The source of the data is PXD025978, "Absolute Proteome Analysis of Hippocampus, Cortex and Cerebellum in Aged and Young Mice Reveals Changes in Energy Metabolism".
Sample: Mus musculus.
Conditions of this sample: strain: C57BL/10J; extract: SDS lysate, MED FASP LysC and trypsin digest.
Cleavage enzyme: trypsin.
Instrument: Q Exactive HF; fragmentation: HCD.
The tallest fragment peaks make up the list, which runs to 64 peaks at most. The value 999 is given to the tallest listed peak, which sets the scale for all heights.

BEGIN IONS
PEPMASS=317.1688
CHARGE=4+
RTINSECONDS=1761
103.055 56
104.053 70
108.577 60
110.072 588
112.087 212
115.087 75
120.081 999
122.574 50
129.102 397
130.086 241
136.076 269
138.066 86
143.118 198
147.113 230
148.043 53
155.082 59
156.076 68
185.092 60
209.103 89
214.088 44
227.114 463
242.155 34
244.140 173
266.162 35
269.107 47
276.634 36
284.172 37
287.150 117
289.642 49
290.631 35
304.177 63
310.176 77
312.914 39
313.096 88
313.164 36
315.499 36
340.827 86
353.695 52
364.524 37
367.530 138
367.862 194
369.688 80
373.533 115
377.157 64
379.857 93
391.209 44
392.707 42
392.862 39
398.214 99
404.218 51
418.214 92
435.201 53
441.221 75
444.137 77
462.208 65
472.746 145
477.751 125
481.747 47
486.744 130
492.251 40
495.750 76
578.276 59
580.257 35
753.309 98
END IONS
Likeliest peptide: FRYDRPFHK
Confidence: firm
Formula: C60H84N18O13
Error: -0.3 ppm
Share of listed intensity explained: 49%
Bond coverage: 6 of 8
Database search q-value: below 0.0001
Neutral mass: 1264.646 Da
Order taken from the database: Y3-R5
Peak identities: 147.11: y1, 284.17: y2, 481.75: y7^2+, 373.53: y8^3+, 304.18: b2, 369.69: b5^2+, 418.21: b6^2+, 129.10: y1-H2O, 130.09: y1-NH3, 266.16: y2-H2O, 391.21: y6-H2O^2+, 287.15: b2-NH3, 312.91: precursor-NH3^4+, 435.20: RYD internal, 110.07: H immonium, 112.09: R-NH3 immonium, 120.08: F immonium, 136.08: Y immonium, 313.16: precursor-NH3^4+ isotope